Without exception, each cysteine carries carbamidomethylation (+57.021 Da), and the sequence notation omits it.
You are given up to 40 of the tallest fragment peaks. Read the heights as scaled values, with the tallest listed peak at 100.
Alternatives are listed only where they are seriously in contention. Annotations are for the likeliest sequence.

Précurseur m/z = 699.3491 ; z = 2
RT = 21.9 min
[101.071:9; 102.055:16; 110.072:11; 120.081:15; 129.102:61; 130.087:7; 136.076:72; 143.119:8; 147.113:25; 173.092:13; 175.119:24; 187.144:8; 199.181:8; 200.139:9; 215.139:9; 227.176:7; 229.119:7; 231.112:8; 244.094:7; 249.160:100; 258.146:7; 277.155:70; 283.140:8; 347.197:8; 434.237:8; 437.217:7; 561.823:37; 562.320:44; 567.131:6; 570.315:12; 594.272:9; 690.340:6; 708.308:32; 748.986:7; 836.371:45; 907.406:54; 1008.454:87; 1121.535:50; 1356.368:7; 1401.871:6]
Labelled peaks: 101.071 -> imm. Q, 136.076 -> imm. Y, 173.092 -> TA internal, 175.119 -> y(1), 187.144 -> LT-CO internal, 199.181 -> LL-CO internal, 215.139 -> LT internal, 227.176 -> LL internal, 249.160 -> a(2), 277.155 -> b(2), 347.197 -> y(3), 434.237 -> y(4), 562.320 -> b(5), 594.272 -> y(5), 690.340 -> precursor-H2O 2+, 708.308 -> y(6), 836.371 -> y(7), 907.406 -> y(8), 1008.454 -> y(9), 1121.535 -> y(10)
Assignment: YLLTAQNCSATR
Probability correct: 0.99
PTMs: only the fixed ones; Molecular formula: C58H96N18O20S; Matched intensity: 71%; Protein: phosphoenolpyruvate carboxykinase (ATP) (ANACAC_02536, B0MFK0); Position in protein: 318-329; Protein's organism: Anaerostipes caccae; Precursor neutral mass: 1396.684 Da; Order taken from the database: Y1-L2, A10-T11

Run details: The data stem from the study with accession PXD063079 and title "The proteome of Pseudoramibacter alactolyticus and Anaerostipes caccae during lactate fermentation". The study's record names Anaerostipes caccae and Pseudoramibacter alactolyticus. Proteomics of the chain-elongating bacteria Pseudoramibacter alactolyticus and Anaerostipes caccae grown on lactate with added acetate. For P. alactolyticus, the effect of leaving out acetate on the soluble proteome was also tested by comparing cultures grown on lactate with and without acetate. The sample: material: cells; time: mid-exponential phase. Protein cleavage by trypsin. How were the spectra acquired? On Q Exactive, using HCD.